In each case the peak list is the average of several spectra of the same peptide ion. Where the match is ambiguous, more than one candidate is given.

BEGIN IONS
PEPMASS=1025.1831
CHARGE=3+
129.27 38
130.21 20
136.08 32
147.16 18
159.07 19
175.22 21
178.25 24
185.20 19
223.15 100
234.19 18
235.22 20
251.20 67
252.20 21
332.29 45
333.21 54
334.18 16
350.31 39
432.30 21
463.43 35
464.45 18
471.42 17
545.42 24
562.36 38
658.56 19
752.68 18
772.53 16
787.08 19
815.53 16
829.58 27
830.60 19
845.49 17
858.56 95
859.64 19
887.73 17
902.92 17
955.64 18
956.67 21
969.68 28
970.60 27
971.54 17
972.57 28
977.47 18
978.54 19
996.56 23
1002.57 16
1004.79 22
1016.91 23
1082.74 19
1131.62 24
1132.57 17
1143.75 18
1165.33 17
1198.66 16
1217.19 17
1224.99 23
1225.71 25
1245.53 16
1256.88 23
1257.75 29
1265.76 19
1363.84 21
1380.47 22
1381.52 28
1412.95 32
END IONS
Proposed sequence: HIVLVGSM(+15.99)GGTNPNHPLNSMGN(+0.98)GNILVWK (confidence 0.65); or HIVLVGSM(+15.99)GGTNPNHPLNSMGNGN(+0.98)ILVWK (confidence 0.15); or HIVLVGSM(+15.99)GGTNPN(+0.98)HPLNSMGNGNILVWK (confidence 0.05)
Labelled peaks, assuming the first:
y_1-H2O 129.27
y_1 147.16
immonium W 159.07
a_2 223.15
b_2 251.20
b_3-H2O 332.29
y_2 333.21
b_3 350.31
y_3 432.30
b_4 463.43
y_4 545.42
b_5 562.36
y_5 658.56
y_6 772.53
y_7 829.58
y_20^2 1082.74
y_24^2 1256.88

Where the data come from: Sample species: Zea mays. Fragmented using HCD. Expect fragment mass errors of up to 0.5 m/z.